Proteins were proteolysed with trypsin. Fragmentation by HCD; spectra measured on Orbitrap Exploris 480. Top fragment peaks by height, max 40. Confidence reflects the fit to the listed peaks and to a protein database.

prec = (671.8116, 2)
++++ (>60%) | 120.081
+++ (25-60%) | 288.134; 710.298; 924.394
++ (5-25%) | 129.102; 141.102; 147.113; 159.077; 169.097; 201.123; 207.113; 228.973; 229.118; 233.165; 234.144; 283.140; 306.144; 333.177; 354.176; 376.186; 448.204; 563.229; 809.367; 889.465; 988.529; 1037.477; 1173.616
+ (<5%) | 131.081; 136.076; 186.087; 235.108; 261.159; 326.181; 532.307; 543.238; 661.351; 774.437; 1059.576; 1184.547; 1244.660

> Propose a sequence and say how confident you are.
ASFVDIFDDGEK
Chance of being right: 0.99
Close rivals: -

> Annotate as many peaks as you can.
immonium F	120.081
y1-H2O	129.102
a2	131.081
y1	147.113
b2	159.077
internal DI-CO	201.123
internal SF-CO	207.113
internal DI	229.118
internal IF-CO	233.165
internal SF	235.108
internal IF	261.159
b3-H2O	288.134
b3	306.144
y3	333.177
internal DIF	376.186
y4	448.204
y5	563.229
y6	710.298
y9	1037.477
y10	1184.547

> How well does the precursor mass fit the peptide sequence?
The error is -0.2 ppm relative to the theoretical m/z of 671.8117.

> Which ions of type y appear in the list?
y1, y3, y4, y5, y6, y9 and y10.

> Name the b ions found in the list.
b2 and b3.